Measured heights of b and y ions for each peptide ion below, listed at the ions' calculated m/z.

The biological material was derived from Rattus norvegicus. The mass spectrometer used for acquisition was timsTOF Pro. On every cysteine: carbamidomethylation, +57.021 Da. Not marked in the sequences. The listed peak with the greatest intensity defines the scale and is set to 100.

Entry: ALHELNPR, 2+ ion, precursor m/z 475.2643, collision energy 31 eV
272.172 = 44 <y2>; 322.187 = 27 <b3>; 386.215 = 24 <y3>; 451.230 = 9 <b4>; 499.299 = 91 <y4>; 564.314 = 28 <b5>; 628.341 = 100 <y5>; 765.400 = 27 <y6>

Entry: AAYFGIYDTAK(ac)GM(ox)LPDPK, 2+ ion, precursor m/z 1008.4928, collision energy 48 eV
306.145 = 42 <b3>; 359.193 = 62 <y3>; 453.213 = 39 <b4>; 456.245 = 100 <y4>; 510.235 = 56 <b5>; 569.329 = 40 <y5>; 623.319 = 25 <b6>; 716.365 = 35 <y6>;
773.386 = 51 <y7>; 786.382 = 33 <b7>; 901.409 = 30 <b8>; 943.492 = 25 <y8>; 1002.457 = 36 <b9>; 1014.529 = 13 <y9>; 1073.494 = 37 <b10>; 1115.577 = 31 <y10>;
1230.604 = 31 <y11>; 1243.599 = 10 <b11>; 1300.621 = 18 <b12>; 1393.667 = 25 <y12>; 1506.751 = 6 <y13>; 1563.772 = 21 <y14>

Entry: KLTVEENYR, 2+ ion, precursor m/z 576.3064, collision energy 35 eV
343.234 = 63 <b3>; 452.225 = 60 <y3>; 581.268 = 65 <y4>; 710.310 = 48 <y5>; 809.379 = 57 <y6>; 910.427 = 97 <y7>; 977.494 = 36 <b8>; 1023.511 = 100 <y8>

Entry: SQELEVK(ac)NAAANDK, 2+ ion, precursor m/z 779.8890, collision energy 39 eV
216.098 = 39 <b2>; 262.140 = 64 <y2>; 345.140 = 94 <b3>; 376.183 = 87 <y3>; 447.220 = 45 <y4>; 458.225 = 75 <b4>; 518.257 = 58 <y5>; 587.267 = 94 <b5>;
589.294 = 96 <y6>; 686.336 = 78 <b6>; 703.337 = 82 <y7>; 856.441 = 35 <b7>; 873.442 = 100 <y8>; 970.484 = 41 <b8>; 972.511 = 81 <y9>; 1041.521 = 42 <b9>;
1101.553 = 58 <y10>; 1112.558 = 74 <b10>; 1214.638 = 45 <y11>; 1343.680 = 40 <y12>

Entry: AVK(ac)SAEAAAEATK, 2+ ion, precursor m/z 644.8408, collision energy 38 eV
248.160 = 44 <y2>; 319.198 = 29 <y3>; 341.218 = 26 <b3>; 428.250 = 33 <b4>; 448.240 = 34 <y4>; 519.277 = 29 <y5>; 590.314 = 72 <y6>; 628.330 = 36 <b6>;
661.352 = 80 <y7>; 790.394 = 85 <y8>; 861.431 = 64 <y9>; 948.463 = 100 <y10>; 1118.569 = 33 <y11>

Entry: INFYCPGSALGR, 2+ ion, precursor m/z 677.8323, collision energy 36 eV
228.134 = 50 <b2>; 375.203 = 33 <b3>; 416.262 = 22 <y4>; 538.266 = 69 <b4>; 560.315 = 19 <y6>; 657.368 = 100 <y7>; 698.297 = 4 <b5>; 795.349 = 28 <b6>;
817.398 = 38 <y8>; 852.371 = 21 <b7>; 980.462 = 28 <y9>; 1127.530 = 31 <y10>

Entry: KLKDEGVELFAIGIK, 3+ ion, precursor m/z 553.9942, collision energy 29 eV
317.218 = 67 <y3>; 336.190 = 62 <b6 2+>; 430.302 = 24 <y4>; 450.245 = 54 <b8 2+>; 485.308 = 29 <b4>; 501.340 = 63 <y5>; 506.787 = 100 <b9 2+>; 615.840 = 41 <b11 2+>;
648.408 = 55 <y6>; 671.372 = 38 <b6>; 672.382 = 27 <b12 2+>; 709.898 = 47 <y13 2+>; 761.492 = 56 <y7>; 766.440 = 42 <y14 2+>; 770.441 = 42 <b7>; 890.535 = 76 <y8>;
899.483 = 28 <b8>; 1012.567 = 33 <b9>; 1046.625 = 38 <y10>; 1175.667 = 47 <y11>

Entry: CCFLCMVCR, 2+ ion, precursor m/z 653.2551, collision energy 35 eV
321.069 = 66 <b2>; 335.150 = 57 <y2>; 434.218 = 52 <y3>; 468.137 = 34 <b3>; 565.258 = 38 <y4>; 581.221 = 50 <b4>; 725.289 = 100 <y5>; 838.373 = 26 <y6>;
872.292 = 33 <b6>; 985.442 = 65 <y7>

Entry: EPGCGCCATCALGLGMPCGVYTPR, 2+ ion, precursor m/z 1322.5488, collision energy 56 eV
692.373 = 41 <y6>; 852.403 = 100 <y7>; 949.456 = 62 <y8>; 1137.518 = 61 <y10>; 1250.602 = 44 <y11>; 1307.624 = 60 <y12>; 1507.580 = 29 <b14>

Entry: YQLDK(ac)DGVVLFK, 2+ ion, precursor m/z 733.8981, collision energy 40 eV
292.129 = 97 <b2>; 294.181 = 97 <y2>; 405.213 = 96 <b3>; 407.265 = 31 <y3>; 506.334 = 48 <y4>; 520.240 = 47 <b4>; 605.402 = 36 <y5>; 662.424 = 83 <y6>;
690.346 = 36 <b5>; 777.451 = 100 <y7>; 805.373 = 35 <b6>; 862.394 = 37 <b7>; 947.556 = 51 <y8>; 961.463 = 19 <b8>; 1060.531 = 5 <b9>; 1062.583 = 33 <y9>;
1175.667 = 56 <y10>; 1303.726 = 19 <y11>

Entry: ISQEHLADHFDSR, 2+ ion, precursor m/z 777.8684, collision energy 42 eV
262.151 = 58 <y2>; 377.178 = 62 <y3>; 595.283 = 26 <b5>; 661.305 = 100 <y5>; 708.367 = 67 <b6>; 776.332 = 25 <y6>; 779.405 = 53 <b7>; 847.369 = 75 <y7>;
894.432 = 40 <b8>; 960.453 = 70 <y8>; 1178.559 = 26 <b10>; 1293.586 = 54 <b11>; 1380.618 = 56 <b12>